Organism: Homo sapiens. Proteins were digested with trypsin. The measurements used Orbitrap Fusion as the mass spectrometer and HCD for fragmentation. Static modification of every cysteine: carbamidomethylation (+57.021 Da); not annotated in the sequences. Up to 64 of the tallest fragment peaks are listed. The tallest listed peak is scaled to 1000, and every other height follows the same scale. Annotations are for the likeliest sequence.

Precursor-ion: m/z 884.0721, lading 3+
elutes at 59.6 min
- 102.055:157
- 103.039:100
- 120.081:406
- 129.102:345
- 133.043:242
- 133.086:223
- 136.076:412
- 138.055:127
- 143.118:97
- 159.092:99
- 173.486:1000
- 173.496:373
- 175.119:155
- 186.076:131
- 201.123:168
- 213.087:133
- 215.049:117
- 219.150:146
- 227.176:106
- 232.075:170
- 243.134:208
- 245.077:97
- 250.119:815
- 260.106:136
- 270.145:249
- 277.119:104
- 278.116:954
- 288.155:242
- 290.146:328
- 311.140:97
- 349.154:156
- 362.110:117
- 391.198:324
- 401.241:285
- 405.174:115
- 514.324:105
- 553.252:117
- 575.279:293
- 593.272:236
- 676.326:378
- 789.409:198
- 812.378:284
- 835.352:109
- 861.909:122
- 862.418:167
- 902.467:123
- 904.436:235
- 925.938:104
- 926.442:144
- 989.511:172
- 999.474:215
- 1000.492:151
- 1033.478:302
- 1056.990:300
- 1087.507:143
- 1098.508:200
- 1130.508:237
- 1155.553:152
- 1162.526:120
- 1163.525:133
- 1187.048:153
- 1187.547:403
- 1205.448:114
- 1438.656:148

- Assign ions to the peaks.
  m/z 175.12: y1
m/z 290.15: y2
m/z 405.17: y3
m/z 575.28: y5
m/z 676.33: y6
m/z 789.41: y7
m/z 904.44: y8
m/z 1033.48: y9
m/z 1162.53: y10
m/z 812.38: y14^2
m/z 861.91: y15^2
m/z 925.94: y16^2
m/z 999.47: y17^2
m/z 1056.99: y18^2
m/z 1130.51: y19^2
m/z 1187.05: y20^2
m/z 278.12: b2
m/z 391.20: b3
m/z 1098.51: y19-64^2
m/z 260.11: b2-18
m/z 250.12: a2
m/z 245.08: internal ED
m/z 277.12: internal EF
m/z 102.06: immonium E
m/z 120.08: immonium F
m/z 136.08: immonium Y
m/z 862.42: y15^2+i
m/z 926.44: y16^2+i
m/z 1163.53: y10+i
m/z 1187.55: y20^2+i

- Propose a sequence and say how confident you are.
  NYIM(ox)DFQVGKEFEEDLTGIDDR
Estimated confidence: 0.99
Next best: none close

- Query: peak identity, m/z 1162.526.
  It is y10 at m/z 1162.526: the last 10 residues (EEDLTGIDDR), charge 1+.

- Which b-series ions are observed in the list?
  b2 and b3.

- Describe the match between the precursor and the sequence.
  Theory gives m/z 884.0708; the error is then +1.5 ppm.

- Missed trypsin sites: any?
  Cleavage did not occur after K10; the total is 1.